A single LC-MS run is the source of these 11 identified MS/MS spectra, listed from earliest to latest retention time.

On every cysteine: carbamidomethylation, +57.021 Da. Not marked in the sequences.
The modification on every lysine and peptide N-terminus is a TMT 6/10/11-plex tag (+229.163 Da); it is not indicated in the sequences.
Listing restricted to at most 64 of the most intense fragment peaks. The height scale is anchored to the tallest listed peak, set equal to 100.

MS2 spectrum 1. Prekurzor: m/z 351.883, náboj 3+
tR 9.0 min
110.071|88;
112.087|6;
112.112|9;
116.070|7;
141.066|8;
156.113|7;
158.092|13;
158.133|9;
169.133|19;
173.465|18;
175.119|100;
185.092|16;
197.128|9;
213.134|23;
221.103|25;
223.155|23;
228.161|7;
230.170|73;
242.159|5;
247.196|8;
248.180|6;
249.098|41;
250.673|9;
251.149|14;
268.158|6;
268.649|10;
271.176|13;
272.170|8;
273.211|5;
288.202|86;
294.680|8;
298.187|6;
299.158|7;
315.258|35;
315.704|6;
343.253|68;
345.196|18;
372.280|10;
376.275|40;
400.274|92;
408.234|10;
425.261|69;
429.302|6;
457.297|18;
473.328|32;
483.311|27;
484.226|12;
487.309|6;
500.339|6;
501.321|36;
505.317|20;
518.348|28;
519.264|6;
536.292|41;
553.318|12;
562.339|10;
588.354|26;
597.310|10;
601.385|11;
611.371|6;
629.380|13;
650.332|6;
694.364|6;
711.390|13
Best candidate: LGTQHIR
Assignment confidence: secure, 99%
Chemical formula: C43[13C]4H81N14[15N]O12; Cleavages seen: 6 of 6; Precursor neutral mass: 1052.627 Da
Labelled peaks:
110.071|88 Imm-H;
112.087|6 Imm-R-NH3;
112.112|9 unknown;
116.070|7 unknown;
141.066|8 unknown;
156.113|7 unknown;
158.092|13 y1-NH3;
158.133|9 unknown;
169.133|19 unknown;
173.465|18 unknown;
175.119|100 y1;
185.092|16 unknown;
197.128|9 unknown;
213.134|23 y3 2+;
221.103|25 unknown;
223.155|23 int. HI-CO;
228.161|7 unknown;
230.170|73 intact tag;
242.159|5 unknown;
247.196|8 unknown;
248.180|6 unknown;
249.098|41 unknown;
250.673|9 unknown;
251.149|14 int. HI;
268.158|6 unknown;
268.649|10 y4-NH3 2+;
271.176|13 y2-NH3;
272.170|8 unknown;
273.211|5 unknown;
288.202|86 y2;
294.680|8 unknown;
298.187|6 unknown;
299.158|7 unknown;
315.258|35 a1;
315.704|6 unknown;
343.253|68 b1;
345.196|18 unknown;
372.280|10 a2;
376.275|40 unknown;
400.274|92 b2;
408.234|10 y3-NH3;
425.261|69 y3;
429.302|6 unknown;
457.297|18 unknown;
473.328|32 a3;
483.311|27 b3-H2O;
484.226|12 unknown;
487.309|6 unknown;
500.339|6 unknown;
501.321|36 b3;
505.317|20 unknown;
518.348|28 unknown;
519.264|6 unknown;
536.292|41 y4-NH3;
553.318|12 y4;
562.339|10 unknown;
588.354|26 unknown;
597.310|10 unknown;
601.385|11 a4;
611.371|6 b4-H2O;
629.380|13 b4;
650.332|6 unknown;
694.364|6 y6-NH3;
711.390|13 y6

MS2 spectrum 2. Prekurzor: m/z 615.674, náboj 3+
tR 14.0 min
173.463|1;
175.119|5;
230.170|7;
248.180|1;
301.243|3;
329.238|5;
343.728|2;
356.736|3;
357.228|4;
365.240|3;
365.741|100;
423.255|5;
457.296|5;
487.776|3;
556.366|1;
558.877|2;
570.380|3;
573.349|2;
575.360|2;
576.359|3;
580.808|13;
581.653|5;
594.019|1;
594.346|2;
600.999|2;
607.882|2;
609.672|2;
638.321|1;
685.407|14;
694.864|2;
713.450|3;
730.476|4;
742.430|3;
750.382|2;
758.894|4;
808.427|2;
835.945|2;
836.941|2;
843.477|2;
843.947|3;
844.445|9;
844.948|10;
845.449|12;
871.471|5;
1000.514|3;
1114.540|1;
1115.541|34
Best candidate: VQLDGEEDPTKR
Assignment confidence: secure, 99%
Chemical formula: C73[13C]8H135N19[15N]2O27; Cleavages seen: 9 of 11; Precursor neutral mass: 1844.000 Da
Labelled peaks:
173.463|1 unknown;
175.119|5 y1;
230.170|7 intact tag;
248.180|1 unknown;
301.243|3 a1;
329.238|5 b1;
343.728|2 unknown;
356.736|3 y4-H2O 2+;
357.228|4 y4-NH3 2+;
365.240|3 unknown;
365.741|100 y4 2+;
423.255|5 y5 2+;
457.296|5 b2;
487.776|3 y6 2+;
556.366|1 int. PTK;
558.877|2 unknown;
570.380|3 b3;
573.349|2 unknown;
575.360|2 unknown;
576.359|3 unknown;
580.808|13 y8 2+;
581.653|5 unknown;
594.019|1 unknown;
594.346|2 unknown;
600.999|2 unknown;
607.882|2 unknown;
609.672|2 prec-H2O 3+;
638.321|1 y9 2+;
685.407|14 b4;
694.864|2 y10 2+;
713.450|3 y4-NH3;
730.476|4 y4;
742.430|3 b5;
750.382|2 y11-NH3 2+;
758.894|4 y11 2+;
808.427|2 unknown;
835.945|2 b11 2+;
836.941|2 unknown;
843.477|2 a6;
843.947|3 unknown;
844.445|9 unknown;
844.948|10 unknown;
845.449|12 unknown;
871.471|5 b6;
1000.514|3 b7;
1114.540|1 unknown;
1115.541|34 b8

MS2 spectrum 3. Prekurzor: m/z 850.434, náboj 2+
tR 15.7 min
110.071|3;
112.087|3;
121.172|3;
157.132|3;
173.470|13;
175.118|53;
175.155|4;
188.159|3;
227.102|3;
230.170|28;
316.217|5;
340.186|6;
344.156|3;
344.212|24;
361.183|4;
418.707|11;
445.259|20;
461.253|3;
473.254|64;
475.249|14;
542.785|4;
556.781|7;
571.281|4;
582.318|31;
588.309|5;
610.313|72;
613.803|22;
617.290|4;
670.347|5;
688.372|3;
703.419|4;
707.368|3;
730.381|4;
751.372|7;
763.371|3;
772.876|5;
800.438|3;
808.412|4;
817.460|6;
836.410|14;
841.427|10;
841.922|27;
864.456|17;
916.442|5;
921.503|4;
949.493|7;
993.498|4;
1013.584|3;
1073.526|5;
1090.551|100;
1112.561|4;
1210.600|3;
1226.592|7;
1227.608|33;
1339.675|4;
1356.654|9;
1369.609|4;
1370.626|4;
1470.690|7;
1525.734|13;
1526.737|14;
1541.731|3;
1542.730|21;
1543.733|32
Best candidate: NEHPELYNIADR
Assignment confidence: secure, 99%
Chemical formula: C71[13C]4H115N20[15N]O24; Cleavages seen: 10 of 11; Precursor neutral mass: 1698.853 Da
Labelled peaks:
110.071|3 Imm-H;
112.087|3 Imm-R-NH3;
121.172|3 unknown;
157.132|3 unknown;
173.470|13 unknown;
175.118|53 y1;
175.155|4 unknown;
188.159|3 unknown;
227.102|3 int. PE;
230.170|28 intact tag;
316.217|5 a1;
340.186|6 int. PEL;
344.156|3 y3-NH3;
344.212|24 b1;
361.183|4 y3;
418.707|11 unknown;
445.259|20 a2;
461.253|3 unknown;
473.254|64 b2;
475.249|14 b6 2+;
542.785|4 unknown;
556.781|7 b7 2+;
571.281|4 y5-NH3;
582.318|31 a3;
588.309|5 y5;
610.313|72 b3;
613.803|22 b8 2+;
617.290|4 int. PELYN;
670.347|5 b9 2+;
688.372|3 unknown;
703.419|4 unknown;
707.368|3 b4;
730.381|4 int. PELYNI;
751.372|7 y6;
763.371|3 b11 2+;
772.876|5 unknown;
800.438|3 unknown;
808.412|4 a5;
817.460|6 unknown;
836.410|14 b5;
841.427|10 prec-H2O 2+;
841.922|27 prec-NH3 2+;
864.456|17 y7;
916.442|5 unknown;
921.503|4 a6;
949.493|7 b6;
993.498|4 y8;
1013.584|3 unknown;
1073.526|5 y9-NH3;
1090.551|100 y9;
1112.561|4 b7;
1210.600|3 unknown;
1226.592|7 b8;
1227.608|33 y10;
1339.675|4 b9;
1356.654|9 y11;
1369.609|4 unknown;
1370.626|4 unknown;
1470.690|7 unknown;
1525.734|13 b11;
1526.737|14 b11 M+1;
1541.731|3 unknown;
1542.730|21 unknown;
1543.733|32 unknown

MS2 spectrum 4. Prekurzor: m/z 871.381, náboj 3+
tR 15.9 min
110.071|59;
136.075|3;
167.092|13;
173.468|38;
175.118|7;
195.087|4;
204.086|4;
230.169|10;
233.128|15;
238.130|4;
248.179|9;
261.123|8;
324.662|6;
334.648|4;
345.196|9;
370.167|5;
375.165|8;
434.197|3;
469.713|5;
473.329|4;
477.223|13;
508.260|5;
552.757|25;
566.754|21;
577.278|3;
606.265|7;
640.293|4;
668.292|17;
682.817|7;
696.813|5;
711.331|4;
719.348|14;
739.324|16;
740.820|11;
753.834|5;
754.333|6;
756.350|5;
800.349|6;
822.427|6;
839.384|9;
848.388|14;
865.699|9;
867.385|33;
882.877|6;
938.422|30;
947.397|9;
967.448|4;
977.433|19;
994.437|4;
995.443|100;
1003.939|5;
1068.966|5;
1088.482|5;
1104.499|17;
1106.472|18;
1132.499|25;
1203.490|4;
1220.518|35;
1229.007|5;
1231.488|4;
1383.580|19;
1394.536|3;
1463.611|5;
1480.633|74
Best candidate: DYCAQAGHPYNEEELEACAR
Assignment confidence: secure, 99%
Chemical formula: C106[13C]4H163N30[15N]O39S2; Cleavages seen: 17 of 19; Precursor neutral mass: 2611.121 Da
Labelled peaks:
110.071|59 Imm-H;
136.075|3 Imm-Y;
167.092|13 int. GH-CO;
173.468|38 unknown;
175.118|7 y1;
195.087|4 int. GH;
204.086|4 unknown;
230.169|10 intact tag;
233.128|15 int. PY-CO;
238.130|4 unknown;
248.179|9 unknown;
261.123|8 int. PY;
324.662|6 unknown;
334.648|4 unknown;
345.196|9 b1;
370.167|5 unknown;
375.165|8 int. PYN;
434.197|3 unknown;
469.713|5 unknown;
473.329|4 unknown;
477.223|13 y4;
508.260|5 b2;
552.757|25 unknown;
566.754|21 b8 2+;
577.278|3 unknown;
606.265|7 y5;
640.293|4 a3;
668.292|17 b3;
682.817|7 unknown;
696.813|5 b10 2+;
711.331|4 a4;
719.348|14 y6;
739.324|16 b4;
740.820|11 y12 2+;
753.834|5 b11 2+;
754.333|6 b11 2+ M+1;
756.350|5 unknown;
800.349|6 y13-H2O 2+;
822.427|6 unknown;
839.384|9 a5;
848.388|14 y7;
865.699|9 prec-NH3 3+;
867.385|33 b5;
882.877|6 b13 2+;
938.422|30 b6;
947.397|9 b14 2+;
967.448|4 a7;
977.433|19 y8;
994.437|4 unknown;
995.443|100 b7;
1003.939|5 b15 2+;
1068.966|5 unknown;
1088.482|5 unknown;
1104.499|17 a8;
1106.472|18 y9;
1132.499|25 b8;
1203.490|4 y10-NH3;
1220.518|35 y10;
1229.007|5 unknown;
1231.488|4 unknown;
1383.580|19 y11;
1394.536|3 unknown;
1463.611|5 y12-NH3;
1480.633|74 y12

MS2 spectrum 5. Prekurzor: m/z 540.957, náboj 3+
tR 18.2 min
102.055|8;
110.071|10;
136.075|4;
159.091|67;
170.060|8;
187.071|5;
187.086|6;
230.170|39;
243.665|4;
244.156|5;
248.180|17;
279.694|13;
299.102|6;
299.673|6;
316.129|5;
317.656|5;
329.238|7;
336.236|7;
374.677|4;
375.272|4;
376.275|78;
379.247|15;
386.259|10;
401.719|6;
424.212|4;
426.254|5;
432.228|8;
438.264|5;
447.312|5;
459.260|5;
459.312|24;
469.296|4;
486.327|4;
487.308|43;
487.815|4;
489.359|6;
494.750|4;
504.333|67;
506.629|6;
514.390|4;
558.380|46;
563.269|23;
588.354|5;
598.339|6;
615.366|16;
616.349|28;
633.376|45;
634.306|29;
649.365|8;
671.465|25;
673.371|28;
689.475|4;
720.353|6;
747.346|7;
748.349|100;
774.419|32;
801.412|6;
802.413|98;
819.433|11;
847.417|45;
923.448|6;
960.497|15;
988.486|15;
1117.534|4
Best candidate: VGTEGEWEQK
Assignment confidence: secure, 99%
Chemical formula: C66[13C]8H115N15[15N]2O23; Cleavages seen: 9 of 9; Precursor neutral mass: 1619.849 Da
Labelled peaks:
102.055|8 Imm-E;
110.071|10 unknown;
136.075|4 unknown;
159.091|67 Imm-W;
170.060|8 unknown;
187.071|5 int. EG;
187.086|6 unknown;
230.170|39 intact tag;
243.665|4 unknown;
244.156|5 y2-NH3 2+;
248.180|17 unknown;
279.694|13 unknown;
299.102|6 unknown;
299.673|6 unknown;
316.129|5 int. EW;
317.656|5 unknown;
329.238|7 b1;
336.236|7 unknown;
374.677|4 unknown;
375.272|4 unknown;
376.275|78 y1;
379.247|15 unknown;
386.259|10 b2;
401.719|6 y4-NH3 2+;
424.212|4 unknown;
426.254|5 unknown;
432.228|8 unknown;
438.264|5 unknown;
447.312|5 unknown;
459.260|5 unknown;
459.312|24 a3;
469.296|4 b3-H2O;
486.327|4 unknown;
487.308|43 b3;
487.815|4 unknown;
489.359|6 unknown;
494.750|4 y6-NH3 2+;
504.333|67 y2;
506.629|6 unknown;
514.390|4 unknown;
558.380|46 unknown;
563.269|23 unknown;
588.354|5 a4;
598.339|6 b4-H2O;
615.366|16 y3-H2O;
616.349|28 b4;
633.376|45 y3;
634.306|29 unknown;
649.365|8 unknown;
671.465|25 unknown;
673.371|28 b5;
689.475|4 unknown;
720.353|6 unknown;
747.346|7 unknown;
748.349|100 unknown;
774.419|32 a6;
801.412|6 unknown;
802.413|98 b6;
819.433|11 unknown;
847.417|45 unknown;
923.448|6 unknown;
960.497|15 a7;
988.486|15 b7;
1117.534|4 b8

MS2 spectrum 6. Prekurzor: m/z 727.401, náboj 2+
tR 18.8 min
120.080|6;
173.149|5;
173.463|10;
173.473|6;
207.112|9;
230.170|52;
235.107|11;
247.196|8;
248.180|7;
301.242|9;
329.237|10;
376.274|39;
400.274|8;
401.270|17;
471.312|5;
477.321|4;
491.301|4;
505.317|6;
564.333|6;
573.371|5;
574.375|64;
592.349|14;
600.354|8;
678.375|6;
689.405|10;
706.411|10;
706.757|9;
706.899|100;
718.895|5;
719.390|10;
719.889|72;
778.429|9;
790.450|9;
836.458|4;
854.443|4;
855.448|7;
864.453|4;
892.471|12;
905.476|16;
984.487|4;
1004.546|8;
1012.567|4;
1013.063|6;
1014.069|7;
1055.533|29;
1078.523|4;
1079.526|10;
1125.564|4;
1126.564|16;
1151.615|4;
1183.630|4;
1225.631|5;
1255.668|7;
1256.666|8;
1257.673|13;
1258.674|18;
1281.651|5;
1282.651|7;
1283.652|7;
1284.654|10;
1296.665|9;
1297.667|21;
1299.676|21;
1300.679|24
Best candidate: VAAEFSEDK
Assignment confidence: probable, 90%
Chemical formula: C59[13C]8H106N12[15N]2O21; Cleavages seen: 6 of 8; Precursor neutral mass: 1452.787 Da
Labelled peaks:
120.080|6 Imm-F;
173.149|5 unknown;
173.463|10 unknown;
173.473|6 unknown;
207.112|9 unknown;
230.170|52 intact tag;
235.107|11 unknown;
247.196|8 unknown;
248.180|7 unknown;
301.242|9 a1;
329.237|10 b1;
376.274|39 y1;
400.274|8 b2;
401.270|17 unknown;
471.312|5 b3;
477.321|4 unknown;
491.301|4 y2;
505.317|6 unknown;
564.333|6 unknown;
573.371|5 unknown;
574.375|64 unknown;
592.349|14 unknown;
600.354|8 b4;
678.375|6 unknown;
689.405|10 unknown;
706.411|10 unknown;
706.757|9 unknown;
706.899|100 unknown;
718.895|5 unknown;
719.390|10 unknown;
719.889|72 unknown;
778.429|9 unknown;
790.450|9 unknown;
836.458|4 unknown;
854.443|4 y5;
855.448|7 unknown;
864.453|4 unknown;
892.471|12 unknown;
905.476|16 unknown;
984.487|4 unknown;
1004.546|8 unknown;
1012.567|4 unknown;
1013.063|6 unknown;
1014.069|7 unknown;
1055.533|29 unknown;
1078.523|4 b8;
1079.526|10 unknown;
1125.564|4 y8;
1126.564|16 unknown;
1151.615|4 unknown;
1183.630|4 unknown;
1225.631|5 unknown;
1255.668|7 unknown;
1256.666|8 unknown;
1257.673|13 unknown;
1258.674|18 unknown;
1281.651|5 unknown;
1282.651|7 unknown;
1283.652|7 unknown;
1284.654|10 unknown;
1296.665|9 unknown;
1297.667|21 unknown;
1299.676|21 unknown;
1300.679|24 unknown

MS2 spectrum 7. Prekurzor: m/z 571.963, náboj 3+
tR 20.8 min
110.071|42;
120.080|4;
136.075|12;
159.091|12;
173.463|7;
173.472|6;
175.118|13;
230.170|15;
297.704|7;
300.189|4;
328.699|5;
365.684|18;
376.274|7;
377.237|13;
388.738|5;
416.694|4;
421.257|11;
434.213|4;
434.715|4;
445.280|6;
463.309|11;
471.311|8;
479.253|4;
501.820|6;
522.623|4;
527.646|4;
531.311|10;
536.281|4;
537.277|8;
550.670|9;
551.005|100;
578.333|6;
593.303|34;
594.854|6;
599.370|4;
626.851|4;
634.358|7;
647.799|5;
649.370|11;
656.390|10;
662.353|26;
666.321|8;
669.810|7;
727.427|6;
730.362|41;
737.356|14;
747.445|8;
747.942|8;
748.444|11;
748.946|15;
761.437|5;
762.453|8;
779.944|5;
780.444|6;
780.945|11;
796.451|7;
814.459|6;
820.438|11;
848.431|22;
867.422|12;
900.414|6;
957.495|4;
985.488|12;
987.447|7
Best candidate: LQQGASYAEQFSR
Assignment confidence: secure, 99%
Chemical formula: C72[13C]4H117N20[15N]O24; Cleavages seen: 9 of 12; Precursor neutral mass: 1712.867 Da
Labelled peaks:
110.071|42 unknown;
120.080|4 Imm-F;
136.075|12 Imm-Y;
159.091|12 unknown;
173.463|7 unknown;
173.472|6 unknown;
175.118|13 y1;
230.170|15 intact tag;
297.704|7 unknown;
300.189|4 unknown;
328.699|5 unknown;
365.684|18 unknown;
376.274|7 unknown;
377.237|13 unknown;
388.738|5 unknown;
416.694|4 unknown;
421.257|11 unknown;
434.213|4 unknown;
434.715|4 unknown;
445.280|6 unknown;
463.309|11 unknown;
471.311|8 b2;
479.253|4 unknown;
501.820|6 unknown;
522.623|4 unknown;
527.646|4 unknown;
531.311|10 unknown;
536.281|4 unknown;
537.277|8 y4;
550.670|9 unknown;
551.005|100 unknown;
578.333|6 unknown;
593.303|34 unknown;
594.854|6 unknown;
599.370|4 b3;
626.851|4 unknown;
634.358|7 unknown;
647.799|5 unknown;
649.370|11 unknown;
656.390|10 b4;
662.353|26 unknown;
666.321|8 y5;
669.810|7 unknown;
727.427|6 b5;
730.362|41 unknown;
737.356|14 y6;
747.445|8 unknown;
747.942|8 unknown;
748.444|11 unknown;
748.946|15 unknown;
761.437|5 unknown;
762.453|8 unknown;
779.944|5 unknown;
780.444|6 unknown;
780.945|11 unknown;
796.451|7 b6-H2O;
814.459|6 b6;
820.438|11 unknown;
848.431|22 unknown;
867.422|12 unknown;
900.414|6 y7;
957.495|4 unknown;
985.488|12 unknown;
987.447|7 y8

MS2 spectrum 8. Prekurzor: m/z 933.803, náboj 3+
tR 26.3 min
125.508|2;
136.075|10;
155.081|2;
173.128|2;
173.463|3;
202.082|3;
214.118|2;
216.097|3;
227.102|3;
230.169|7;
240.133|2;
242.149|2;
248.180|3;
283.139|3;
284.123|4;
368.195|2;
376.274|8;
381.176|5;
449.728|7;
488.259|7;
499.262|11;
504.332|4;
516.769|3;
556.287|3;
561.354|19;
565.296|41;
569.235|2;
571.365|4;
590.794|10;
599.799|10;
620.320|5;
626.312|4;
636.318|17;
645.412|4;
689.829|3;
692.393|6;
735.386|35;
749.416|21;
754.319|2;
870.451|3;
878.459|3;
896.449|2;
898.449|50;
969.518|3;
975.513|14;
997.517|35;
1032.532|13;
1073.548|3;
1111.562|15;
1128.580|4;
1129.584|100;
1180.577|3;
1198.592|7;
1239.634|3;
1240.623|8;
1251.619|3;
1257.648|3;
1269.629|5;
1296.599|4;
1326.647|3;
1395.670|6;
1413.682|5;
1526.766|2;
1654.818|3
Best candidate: GSFDVYVNSAGSLQP(ox)GPEGMGQK
Assignment confidence: secure, 99%
Chemical formula: C116[13C]8H193N29[15N]2O40S; Cleavages seen: 19 of 22; Precursor neutral mass: 2798.387 Da
Labelled peaks:
125.508|2 unknown;
136.075|10 Imm-Y;
155.081|2 int. GP;
173.128|2 unknown;
173.463|3 unknown;
202.082|3 int. NS;
214.118|2 int. VN;
216.097|3 int. SAG;
227.102|3 int. PE;
230.169|7 intact tag;
240.133|2 unknown;
242.149|2 int. LQ;
248.180|3 unknown;
283.139|3 unknown;
284.123|4 int. GPE;
368.195|2 unknown;
376.274|8 y1;
381.176|5 unknown;
449.728|7 unknown;
488.259|7 y7 2+;
499.262|11 unknown;
504.332|4 y2;
516.769|3 y8 2+;
556.287|3 unknown;
561.354|19 y3;
565.296|41 unknown;
569.235|2 unknown;
571.365|4 unknown;
590.794|10 unknown;
599.799|10 unknown;
620.320|5 unknown;
626.312|4 unknown;
636.318|17 b4;
645.412|4 unknown;
689.829|3 unknown;
692.393|6 y4;
735.386|35 b5;
749.416|21 y5;
754.319|2 unknown;
870.451|3 a6;
878.459|3 y6;
896.449|2 unknown;
898.449|50 b6;
969.518|3 a7;
975.513|14 y7;
997.517|35 b7;
1032.532|13 y8;
1073.548|3 y19-H2O 2+;
1111.562|15 b8;
1128.580|4 unknown;
1129.584|100 unknown;
1180.577|3 b9-H2O;
1198.592|7 b9;
1239.634|3 unknown;
1240.623|8 unknown;
1251.619|3 b10-H2O;
1257.648|3 unknown;
1269.629|5 b10;
1296.599|4 unknown;
1326.647|3 b11;
1395.670|6 b12-H2O;
1413.682|5 b12;
1526.766|2 b13;
1654.818|3 b14

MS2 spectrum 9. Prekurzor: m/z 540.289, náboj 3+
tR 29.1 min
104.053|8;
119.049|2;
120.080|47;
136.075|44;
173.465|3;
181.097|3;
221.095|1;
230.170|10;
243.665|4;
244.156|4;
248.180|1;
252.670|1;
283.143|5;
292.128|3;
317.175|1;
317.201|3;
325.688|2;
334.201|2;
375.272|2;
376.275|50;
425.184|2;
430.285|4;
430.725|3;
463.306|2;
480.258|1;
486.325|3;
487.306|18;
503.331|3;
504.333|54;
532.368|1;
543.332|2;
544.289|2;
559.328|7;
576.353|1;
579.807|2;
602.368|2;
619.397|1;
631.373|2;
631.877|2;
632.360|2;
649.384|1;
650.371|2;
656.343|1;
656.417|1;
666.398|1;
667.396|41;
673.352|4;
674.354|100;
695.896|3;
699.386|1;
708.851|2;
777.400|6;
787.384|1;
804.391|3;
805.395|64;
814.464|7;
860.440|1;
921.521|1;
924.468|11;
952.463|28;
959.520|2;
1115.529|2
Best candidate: SLEDMFYQK
Assignment confidence: secure, 99%
Chemical formula: C68[13C]8H117N13[15N]2O21S; Cleavages seen: 8 of 8; Precursor neutral mass: 1617.845 Da
Labelled peaks:
104.053|8 Imm-M;
119.049|2 unknown;
120.080|47 Imm-F;
136.075|44 Imm-Y;
173.465|3 unknown;
181.097|3 unknown;
221.095|1 unknown;
230.170|10 intact tag;
243.665|4 unknown;
244.156|4 y2-NH3 2+;
248.180|1 unknown;
252.670|1 y2 2+;
283.143|5 unknown;
292.128|3 int. YQ;
317.175|1 unknown;
317.201|3 b1;
325.688|2 y3-NH3 2+;
334.201|2 y3 2+;
375.272|2 unknown;
376.275|50 y1;
425.184|2 unknown;
430.285|4 b2;
430.725|3 unknown;
463.306|2 unknown;
480.258|1 unknown;
486.325|3 y2-H2O;
487.306|18 y2-NH3;
503.331|3 unknown;
504.333|54 y2;
532.368|1 unknown;
543.332|2 unknown;
544.289|2 unknown;
559.328|7 b3;
576.353|1 unknown;
579.807|2 unknown;
602.368|2 unknown;
619.397|1 unknown;
631.373|2 unknown;
631.877|2 unknown;
632.360|2 unknown;
649.384|1 y3-H2O;
650.371|2 y3-NH3;
656.343|1 b4-H2O;
656.417|1 unknown;
666.398|1 unknown;
667.396|41 y3;
673.352|4 unknown;
674.354|100 b4;
695.896|3 unknown;
699.386|1 unknown;
708.851|2 unknown;
777.400|6 a5;
787.384|1 b5-H2O;
804.391|3 unknown;
805.395|64 b5;
814.464|7 y4;
860.440|1 unknown;
921.521|1 unknown;
924.468|11 a6;
952.463|28 b6;
959.520|2 unknown;
1115.529|2 b7

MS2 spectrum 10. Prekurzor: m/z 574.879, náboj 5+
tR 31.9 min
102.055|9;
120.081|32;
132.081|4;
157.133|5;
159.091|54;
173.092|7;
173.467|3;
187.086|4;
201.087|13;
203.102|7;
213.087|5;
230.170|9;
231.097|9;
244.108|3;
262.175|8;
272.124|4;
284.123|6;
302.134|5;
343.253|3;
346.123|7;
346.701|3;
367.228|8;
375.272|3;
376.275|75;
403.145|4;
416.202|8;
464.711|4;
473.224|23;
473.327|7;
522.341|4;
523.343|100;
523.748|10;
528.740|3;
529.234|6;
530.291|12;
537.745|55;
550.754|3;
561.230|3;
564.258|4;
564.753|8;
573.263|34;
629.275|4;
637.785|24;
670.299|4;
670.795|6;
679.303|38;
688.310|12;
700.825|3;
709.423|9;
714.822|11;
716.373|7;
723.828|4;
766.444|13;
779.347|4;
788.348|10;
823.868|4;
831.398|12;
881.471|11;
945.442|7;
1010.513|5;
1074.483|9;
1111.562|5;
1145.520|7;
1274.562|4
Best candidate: HYWDNEAETAEAITEDGWFK
Assignment confidence: secure, 99%
Chemical formula: C125[13C]8H186N28[15N]2O41; Cleavages seen: 19 of 19; Precursor neutral mass: 2869.359 Da
Labelled peaks:
102.055|9 Imm-E;
120.081|32 Imm-F;
132.081|4 unknown;
157.133|5 unknown;
159.091|54 Imm-W;
173.092|7 int. TA;
173.467|3 unknown;
187.086|4 unknown;
201.087|13 int. EA;
203.102|7 int. ET-CO;
213.087|5 int. ET-H2O;
230.170|9 intact tag;
231.097|9 int. ET;
244.108|3 int. GW;
262.175|8 y2 2+;
272.124|4 int. AEA;
284.123|6 int. AET-H2O;
302.134|5 int. AET;
343.253|3 unknown;
346.123|7 int. TED;
346.701|3 y3-NH3 2+;
367.228|8 b1;
375.272|3 unknown;
376.275|75 y1;
403.145|4 int. TEDG;
416.202|8 b4 2+;
464.711|4 b5-NH3 2+;
473.224|23 b5 2+;
473.327|7 unknown;
522.341|4 unknown;
523.343|100 y2;
523.748|10 unknown;
528.740|3 b6-H2O 2+;
529.234|6 b6-NH3 2+;
530.291|12 b2;
537.745|55 b6 2+;
550.754|3 unknown;
561.230|3 unknown;
564.258|4 b7-H2O 2+;
564.753|8 b7-NH3 2+;
573.263|34 b7 2+;
629.275|4 b8-NH3 2+;
637.785|24 b8 2+;
670.299|4 unknown;
670.795|6 unknown;
679.303|38 b9-H2O 2+;
688.310|12 b9 2+;
700.825|3 unknown;
709.423|9 y3;
714.822|11 b10-H2O 2+;
716.373|7 b3;
723.828|4 b10 2+;
766.444|13 y4;
779.347|4 b11-H2O 2+;
788.348|10 b11 2+;
823.868|4 b12 2+;
831.398|12 b4;
881.471|11 y5;
945.442|7 b5;
1010.513|5 y6;
1074.483|9 b6;
1111.562|5 y7;
1145.520|7 b7;
1274.562|4 b8

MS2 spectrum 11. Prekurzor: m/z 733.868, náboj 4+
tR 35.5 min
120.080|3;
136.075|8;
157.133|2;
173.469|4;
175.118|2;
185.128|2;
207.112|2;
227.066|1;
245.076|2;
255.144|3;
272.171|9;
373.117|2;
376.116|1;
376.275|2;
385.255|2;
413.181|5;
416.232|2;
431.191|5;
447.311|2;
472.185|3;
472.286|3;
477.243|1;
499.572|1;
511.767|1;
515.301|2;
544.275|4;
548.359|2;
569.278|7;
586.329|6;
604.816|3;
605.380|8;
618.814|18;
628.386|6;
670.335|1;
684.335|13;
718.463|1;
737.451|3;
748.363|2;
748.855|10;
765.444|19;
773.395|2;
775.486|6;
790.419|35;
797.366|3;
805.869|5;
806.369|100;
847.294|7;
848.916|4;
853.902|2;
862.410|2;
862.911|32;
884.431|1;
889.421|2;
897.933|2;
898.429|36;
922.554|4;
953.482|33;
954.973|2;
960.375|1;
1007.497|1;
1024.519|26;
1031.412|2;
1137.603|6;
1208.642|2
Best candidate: ADVLHPCDVMEDLAIAYGFNSLPR
Assignment confidence: secure, 99%
Chemical formula: C127[13C]4H203N32[15N]O39S2; Cleavages seen: 20 of 23; Precursor neutral mass: 2931.443 Da
Labelled peaks:
120.080|3 Imm-F;
136.075|8 Imm-Y;
157.133|2 int. LA-CO;
173.469|4 unknown;
175.118|2 y1;
185.128|2 int. LA;
207.112|2 unknown;
227.066|1 int. ED-H2O;
245.076|2 int. ED;
255.144|3 y2-NH3;
272.171|9 y2;
373.117|2 int. PCD;
376.116|1 int. MED;
376.275|2 unknown;
385.255|2 y3;
413.181|5 unknown;
416.232|2 b2;
431.191|5 unknown;
447.311|2 unknown;
472.185|3 int. PCDV;
472.286|3 y4;
477.243|1 y8 2+;
499.572|1 unknown;
511.767|1 b7 2+;
515.301|2 b3;
544.275|4 unknown;
548.359|2 unknown;
569.278|7 b8 2+;
586.329|6 y5;
604.816|3 unknown;
605.380|8 unknown;
618.814|18 b9 2+;
628.386|6 b4;
670.335|1 unknown;
684.335|13 b10 2+;
718.463|1 unknown;
737.451|3 a5;
748.363|2 unknown;
748.855|10 b11 2+;
765.444|19 b5;
773.395|2 y7-NH3;
775.486|6 unknown;
790.419|35 y7;
797.366|3 b12-H2O 2+;
805.869|5 unknown;
806.369|100 b12 2+;
847.294|7 unknown;
848.916|4 y15 2+;
853.902|2 b13-H2O 2+;
862.410|2 unknown;
862.911|32 b13 2+;
884.431|1 unknown;
889.421|2 b14-H2O 2+;
897.933|2 unknown;
898.429|36 b14 2+;
922.554|4 unknown;
953.482|33 y8;
954.973|2 b15 2+;
960.375|1 unknown;
1007.497|1 y9-NH3;
1024.519|26 y9;
1031.412|2 unknown;
1137.603|6 y10;
1208.642|2 y11

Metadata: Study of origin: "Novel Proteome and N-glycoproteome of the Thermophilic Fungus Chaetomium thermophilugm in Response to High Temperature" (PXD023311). The biological material was derived from Thermochaetoides thermophila. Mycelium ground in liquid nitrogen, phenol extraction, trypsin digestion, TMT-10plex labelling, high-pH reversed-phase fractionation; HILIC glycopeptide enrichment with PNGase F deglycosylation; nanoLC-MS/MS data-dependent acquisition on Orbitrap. Experimental condition: strain: CGMCC 3.17990; material: mycelium; medium: CCM medium; time: 3 days growth; temperature: 30, 50 and 55 °C mixed in one TMT set; fraction: 5. Enzyme: trypsin. MS/MS on Q Exactive Plus, fragmentation by HCD.